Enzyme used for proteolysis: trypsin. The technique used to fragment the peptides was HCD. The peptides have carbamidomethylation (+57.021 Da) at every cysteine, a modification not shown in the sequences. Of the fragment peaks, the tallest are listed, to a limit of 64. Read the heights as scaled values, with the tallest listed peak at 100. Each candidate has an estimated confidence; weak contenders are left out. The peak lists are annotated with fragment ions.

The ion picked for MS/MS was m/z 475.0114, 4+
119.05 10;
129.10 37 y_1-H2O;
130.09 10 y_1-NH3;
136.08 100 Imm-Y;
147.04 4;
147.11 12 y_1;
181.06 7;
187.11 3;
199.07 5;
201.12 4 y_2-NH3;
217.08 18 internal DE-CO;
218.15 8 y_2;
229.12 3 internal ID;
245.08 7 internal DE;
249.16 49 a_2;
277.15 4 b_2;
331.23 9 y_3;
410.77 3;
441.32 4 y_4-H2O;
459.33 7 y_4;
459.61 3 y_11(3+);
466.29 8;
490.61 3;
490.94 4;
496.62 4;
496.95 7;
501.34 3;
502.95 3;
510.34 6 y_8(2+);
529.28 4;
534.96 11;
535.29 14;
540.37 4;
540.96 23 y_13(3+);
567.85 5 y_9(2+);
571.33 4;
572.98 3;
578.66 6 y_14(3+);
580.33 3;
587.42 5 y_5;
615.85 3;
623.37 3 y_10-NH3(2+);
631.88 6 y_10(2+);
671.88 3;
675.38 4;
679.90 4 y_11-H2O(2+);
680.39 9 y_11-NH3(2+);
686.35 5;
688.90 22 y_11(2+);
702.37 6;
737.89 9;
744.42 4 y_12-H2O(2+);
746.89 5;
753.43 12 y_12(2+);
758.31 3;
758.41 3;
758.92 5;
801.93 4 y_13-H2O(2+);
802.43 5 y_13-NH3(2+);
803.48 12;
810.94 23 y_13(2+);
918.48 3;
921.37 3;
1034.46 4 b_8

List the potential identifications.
{"YIDENQDRYIKKLAK": "firm, 99%"}